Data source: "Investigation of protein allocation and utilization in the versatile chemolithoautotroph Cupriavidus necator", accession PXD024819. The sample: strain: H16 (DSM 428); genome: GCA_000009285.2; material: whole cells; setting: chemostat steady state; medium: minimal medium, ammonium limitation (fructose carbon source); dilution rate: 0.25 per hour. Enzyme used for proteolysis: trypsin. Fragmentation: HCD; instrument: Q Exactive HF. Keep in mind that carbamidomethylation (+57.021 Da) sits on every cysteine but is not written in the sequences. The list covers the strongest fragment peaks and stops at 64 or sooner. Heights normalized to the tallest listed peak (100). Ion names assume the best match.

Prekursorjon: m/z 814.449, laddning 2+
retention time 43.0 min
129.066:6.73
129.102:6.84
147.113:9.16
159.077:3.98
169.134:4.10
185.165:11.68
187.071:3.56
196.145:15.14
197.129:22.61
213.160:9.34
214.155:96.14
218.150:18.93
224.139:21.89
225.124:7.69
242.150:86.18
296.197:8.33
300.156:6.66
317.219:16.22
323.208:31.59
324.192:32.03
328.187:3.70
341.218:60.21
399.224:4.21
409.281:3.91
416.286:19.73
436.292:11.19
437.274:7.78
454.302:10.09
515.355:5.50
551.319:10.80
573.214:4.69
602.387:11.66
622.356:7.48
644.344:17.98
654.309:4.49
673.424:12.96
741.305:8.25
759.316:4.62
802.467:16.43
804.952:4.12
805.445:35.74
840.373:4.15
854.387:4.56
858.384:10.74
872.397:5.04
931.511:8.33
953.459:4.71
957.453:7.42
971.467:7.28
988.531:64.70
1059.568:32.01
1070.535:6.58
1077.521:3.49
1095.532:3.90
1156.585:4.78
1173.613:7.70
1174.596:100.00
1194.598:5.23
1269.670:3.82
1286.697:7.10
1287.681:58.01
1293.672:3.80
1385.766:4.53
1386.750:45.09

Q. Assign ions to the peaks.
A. 129.066 is internal AG, 129.102 is y1-H2O, 147.113 is y1, 159.077 is internal AS, 185.165 is internal IV-CO, 187.071 is internal N[+0.9840]A, 213.160 is internal IV, 214.155 is a2, 218.150 is y2, 224.139 is b2-H2O, 225.124 is b2-NH3, 242.150 is b2, 300.156 is internal LN[+0.9840]A, 317.219 is y3, 323.208 is b3-H2O, 324.192 is b3-NH3, 328.187 is internal VLN[+0.9840], 341.218 is b3, 399.224 is internal VLN[+0.9840]A, 416.286 is y4, 436.292 is b4-H2O, 437.274 is b4-NH3, 454.302 is b4, 515.355 is y5, 551.319 is b5-H2O, 602.387 is y6, 622.356 is b6-H2O, 644.344 is y13^2, 673.424 is y7, 802.467 is y8, 805.445 is parent-H2O^2, 931.511 is y9, 988.531 is y10, 1059.568 is y11, 1095.532 is b11-H2O, 1156.585 is y12-H2O, 1174.596 is y12, 1194.598 is b12-H2O, 1269.670 is y13-H2O, 1287.681 is y13, 1293.672 is b13-H2O, 1386.750 is y14

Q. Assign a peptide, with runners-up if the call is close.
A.
- QIVLN[+0.9840]AGEEASVVVAK, 99%